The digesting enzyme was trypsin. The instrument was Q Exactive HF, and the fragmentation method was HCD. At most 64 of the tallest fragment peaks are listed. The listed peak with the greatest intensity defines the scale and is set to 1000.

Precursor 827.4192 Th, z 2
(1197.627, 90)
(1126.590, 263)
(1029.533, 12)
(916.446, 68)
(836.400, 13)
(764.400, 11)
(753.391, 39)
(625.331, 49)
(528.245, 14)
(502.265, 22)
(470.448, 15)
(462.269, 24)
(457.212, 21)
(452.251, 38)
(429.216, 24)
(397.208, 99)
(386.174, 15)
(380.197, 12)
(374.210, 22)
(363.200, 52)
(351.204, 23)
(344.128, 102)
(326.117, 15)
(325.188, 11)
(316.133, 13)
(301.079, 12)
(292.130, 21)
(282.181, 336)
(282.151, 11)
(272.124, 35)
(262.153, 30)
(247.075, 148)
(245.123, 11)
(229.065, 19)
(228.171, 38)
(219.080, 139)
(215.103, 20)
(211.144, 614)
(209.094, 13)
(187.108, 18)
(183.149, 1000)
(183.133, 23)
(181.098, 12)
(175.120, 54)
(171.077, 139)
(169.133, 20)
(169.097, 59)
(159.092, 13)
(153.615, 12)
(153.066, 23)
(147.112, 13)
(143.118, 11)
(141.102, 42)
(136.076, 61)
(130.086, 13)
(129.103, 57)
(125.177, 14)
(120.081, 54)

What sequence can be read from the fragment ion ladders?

Precursor m/z 827.4192 at 2+ works out to 1652.824 Da neutral mass.

y series, reading in from the C-terminus, initial value water plus a proton (19.018):
y1 175.120: +156.102 = R
y2 262.153: +87.033 = S
y3 363.200: +101.047 = T
y4 462.269: +99.069 = V
y5 625.331: +163.062 = Y
y6 753.391: +128.060 = Q
y7 916.446: +163.055 = Y
y8 1029.533: +113.087 = L/I
y9 1126.590: +97.057 = P
y10 1197.627: +71.037 = A
Gap from the last y ion to MH+: 456.20 = an open gap

Start at 1.007 (a proton) and follow the b series from the N-terminus:
b2 247.075: +246.068 = a gap that may be D + M (this step gives no order)
b3 344.128: +97.053 = P
b4 457.212: +113.084 = L/I
b5 528.245: +71.033 = A

Combined: <246.068>PLAPLYQYVTSR. These steps give only the mass of each gap. Any L could be I.

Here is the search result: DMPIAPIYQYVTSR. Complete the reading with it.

246.068 Da is DM, whose residues add up to 246.067.
The peptide's calculated mass is 1652.823 Da.

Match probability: 99%
Peak identities: 136.076: Y immonium | 175.120: y(1) | 219.080: a(2) | 229.065: b(2)-18 | 245.123: y(2)-17 | 247.075: b(2) | 262.153: y(2) | 282.181: internal PIA | 316.133: a(3) | 326.117: b(3)-18 | 344.128: b(3) | 363.200: y(3) | 374.210: internal PIY | 429.216: a(4) | 457.212: b(4) | 462.269: y(4) | 502.265: internal PIYQ | 528.245: b(5) | 625.331: y(5) | 753.391: y(6) | 764.400: internal PIYQYV | 916.446: y(7) | 1029.533: y(8) | 1126.590: y(9) | 1197.627: y(10)